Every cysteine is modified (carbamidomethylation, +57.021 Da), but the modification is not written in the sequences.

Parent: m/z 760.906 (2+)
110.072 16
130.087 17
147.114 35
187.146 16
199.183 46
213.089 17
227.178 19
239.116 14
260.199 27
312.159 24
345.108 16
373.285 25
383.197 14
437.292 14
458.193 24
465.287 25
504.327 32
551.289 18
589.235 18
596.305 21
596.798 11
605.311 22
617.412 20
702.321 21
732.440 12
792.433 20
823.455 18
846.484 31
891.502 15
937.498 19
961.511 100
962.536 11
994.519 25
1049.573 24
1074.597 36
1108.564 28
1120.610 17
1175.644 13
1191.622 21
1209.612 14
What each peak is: 130.087 -> y1-NH3; 147.114 -> y1; 213.089 -> b2-H2O; 312.159 -> b3-H2O; 383.197 -> b4-H2O; 551.289 -> y4; 792.433 -> y7; 891.502 -> y8; 962.536 -> y9; 1049.573 -> y10; 1120.610 -> y11
Possible identities:
1. ETVAASAVAAVFEQK (secure, 99%)
Chemical formula: C67H109N17O23
Monoisotopic mass: 1519.7882 Da
Matched intensity: 23%
Backbone bonds with an ion: 7 of 14
Protein's organism: Saccharomyces cerevisiae
Precursor neutral mass: 1519.797 Da
Termini: one end was not made by the enzyme
Residues the ladder does not order: E1-A4, A9-V11, F12-Q14

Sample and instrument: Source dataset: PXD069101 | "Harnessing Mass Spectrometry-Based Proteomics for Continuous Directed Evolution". The sample was prepared from Saccharomyces cerevisiae. Recorded for this sample: method: nano C18 LC, Orbitrap Fusion DDA, label-free. The digesting enzyme was trypsin. These are HCD spectra.